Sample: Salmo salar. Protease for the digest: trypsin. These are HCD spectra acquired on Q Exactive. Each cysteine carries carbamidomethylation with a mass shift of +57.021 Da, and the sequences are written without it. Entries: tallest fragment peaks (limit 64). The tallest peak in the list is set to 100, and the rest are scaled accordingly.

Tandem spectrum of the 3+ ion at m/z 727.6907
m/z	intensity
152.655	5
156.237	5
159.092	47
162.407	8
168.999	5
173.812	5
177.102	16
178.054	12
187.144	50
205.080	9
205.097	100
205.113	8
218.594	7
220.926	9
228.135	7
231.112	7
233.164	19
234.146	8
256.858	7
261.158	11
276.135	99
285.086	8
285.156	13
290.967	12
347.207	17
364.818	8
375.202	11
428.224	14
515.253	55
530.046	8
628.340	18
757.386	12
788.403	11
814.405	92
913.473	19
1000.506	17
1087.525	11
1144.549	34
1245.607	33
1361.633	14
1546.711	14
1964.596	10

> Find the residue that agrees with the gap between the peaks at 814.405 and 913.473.
The gap amounts to 99.068; the matching residue is valine (V) at residue mass 99.068.

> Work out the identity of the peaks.
234.146 y2, 428.224 y4, 515.253 y5, 628.340 y6, 757.386 y7, 814.405 y8, 913.473 y9, 1000.506 y10, 1144.549 y12, 1245.607 y13, 1546.711 y15, 205.097 b2, 276.135 b3, 375.202 b4, 177.102 a2, 347.207 a4, 228.135 internal GAV, 233.164 internal FL-28, 261.158 internal FL, 159.092 imm(W)

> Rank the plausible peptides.
1. FGAVFLWDTGSSVGEISGHSK, probability 99%

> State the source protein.
WD repeat-containing protein 1 isoform X1 (LOC106583413, A0A1S3P5Z1), residues 127 to 147; it is shared, with other genes numbering 1.

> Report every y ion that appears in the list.
y2, y4, y5, y6, y7, y8, y9, y10, y12, y13 and y15.